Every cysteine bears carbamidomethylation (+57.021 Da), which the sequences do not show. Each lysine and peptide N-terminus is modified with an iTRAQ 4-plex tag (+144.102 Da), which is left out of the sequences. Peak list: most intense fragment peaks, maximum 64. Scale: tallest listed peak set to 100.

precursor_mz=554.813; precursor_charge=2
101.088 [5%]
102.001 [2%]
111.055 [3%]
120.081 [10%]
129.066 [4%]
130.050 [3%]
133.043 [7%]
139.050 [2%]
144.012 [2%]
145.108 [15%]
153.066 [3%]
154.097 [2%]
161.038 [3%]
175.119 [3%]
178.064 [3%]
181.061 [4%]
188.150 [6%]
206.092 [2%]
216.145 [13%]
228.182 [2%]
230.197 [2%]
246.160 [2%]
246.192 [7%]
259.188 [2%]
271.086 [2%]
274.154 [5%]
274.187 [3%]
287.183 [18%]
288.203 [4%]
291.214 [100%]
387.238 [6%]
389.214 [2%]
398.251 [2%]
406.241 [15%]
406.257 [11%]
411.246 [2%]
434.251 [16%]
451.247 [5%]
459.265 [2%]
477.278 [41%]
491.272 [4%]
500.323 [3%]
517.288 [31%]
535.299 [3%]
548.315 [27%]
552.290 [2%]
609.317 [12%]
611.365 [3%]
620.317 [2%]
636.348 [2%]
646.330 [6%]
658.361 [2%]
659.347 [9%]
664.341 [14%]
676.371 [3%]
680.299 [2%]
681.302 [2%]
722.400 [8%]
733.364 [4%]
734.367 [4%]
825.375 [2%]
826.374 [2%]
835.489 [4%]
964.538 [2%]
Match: EILGTCK
Est. probability: 99%
Other contenders: nothing close
Modified residues: only the fixed ones | Formula: C42[13C]6H85N11[15N]2O14S | Share of listed intensity explained: 35% | Bonds covered: 6 of 6 | Residues whose order the peaks leave open: none
Fragment assignments:
133.043  C(cam) immonium
145.108  whole tag
246.160  a1+
274.154  b1+
274.187  y1-NH3+
291.214  y1+
387.238  b2+
451.247  y2+
500.323  b3+
552.290  y3+
609.317  y4+
722.400  y5+
835.489  y6+

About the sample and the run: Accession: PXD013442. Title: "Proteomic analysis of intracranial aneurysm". The sample analysed here came from Homo sapiens. Sample conditions: material: brain vessel tissue; groups in itraq mix: control and three intracranial aneurysm subgroups (pooled). The protease used was trypsin. Spectra were acquired by HCD fragmentation; the instrument was LTQ Orbitrap.